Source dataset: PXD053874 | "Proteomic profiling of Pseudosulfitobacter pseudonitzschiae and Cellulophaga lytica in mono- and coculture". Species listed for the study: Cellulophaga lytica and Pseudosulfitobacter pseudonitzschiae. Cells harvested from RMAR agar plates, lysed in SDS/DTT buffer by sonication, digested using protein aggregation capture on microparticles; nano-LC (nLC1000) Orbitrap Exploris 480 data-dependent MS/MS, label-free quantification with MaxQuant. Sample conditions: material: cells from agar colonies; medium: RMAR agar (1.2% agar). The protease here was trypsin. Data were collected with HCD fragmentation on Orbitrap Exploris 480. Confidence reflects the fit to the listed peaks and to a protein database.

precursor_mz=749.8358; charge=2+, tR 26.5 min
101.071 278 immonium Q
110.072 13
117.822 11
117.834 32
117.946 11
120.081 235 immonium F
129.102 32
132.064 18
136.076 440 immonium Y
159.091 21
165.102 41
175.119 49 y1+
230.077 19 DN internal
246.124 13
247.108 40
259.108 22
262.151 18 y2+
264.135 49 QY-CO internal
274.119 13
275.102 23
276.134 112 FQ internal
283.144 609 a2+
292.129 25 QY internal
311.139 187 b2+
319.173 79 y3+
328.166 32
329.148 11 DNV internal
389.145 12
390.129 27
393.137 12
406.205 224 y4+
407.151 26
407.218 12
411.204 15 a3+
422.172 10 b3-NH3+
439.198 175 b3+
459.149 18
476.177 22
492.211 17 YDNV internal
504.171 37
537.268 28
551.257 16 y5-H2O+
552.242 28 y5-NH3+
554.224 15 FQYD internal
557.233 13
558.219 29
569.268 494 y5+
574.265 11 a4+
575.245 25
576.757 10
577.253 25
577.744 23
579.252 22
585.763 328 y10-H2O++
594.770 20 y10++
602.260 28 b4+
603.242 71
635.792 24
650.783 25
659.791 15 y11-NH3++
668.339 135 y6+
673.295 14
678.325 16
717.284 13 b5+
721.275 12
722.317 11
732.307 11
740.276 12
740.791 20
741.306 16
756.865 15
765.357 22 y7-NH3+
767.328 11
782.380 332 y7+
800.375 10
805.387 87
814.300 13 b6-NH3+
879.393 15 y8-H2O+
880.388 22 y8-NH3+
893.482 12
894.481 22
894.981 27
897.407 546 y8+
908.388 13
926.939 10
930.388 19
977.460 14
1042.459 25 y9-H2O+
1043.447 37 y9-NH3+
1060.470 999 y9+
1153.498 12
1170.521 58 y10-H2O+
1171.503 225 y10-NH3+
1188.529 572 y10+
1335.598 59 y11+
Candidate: YFQYDNVYSGSR (confidence 99%)
Modifications: none; Molecular formula: C68H91N17O22; Monoisotopic mass: 1497.6525 Da; Mass error: +3.1 ppm; Backbone bonds with an ion: 11 of 11; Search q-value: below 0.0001; Protein match: Peptidoglycan glycosyltransferase (Celly_1413, F0RHX6); Position in protein: 457-468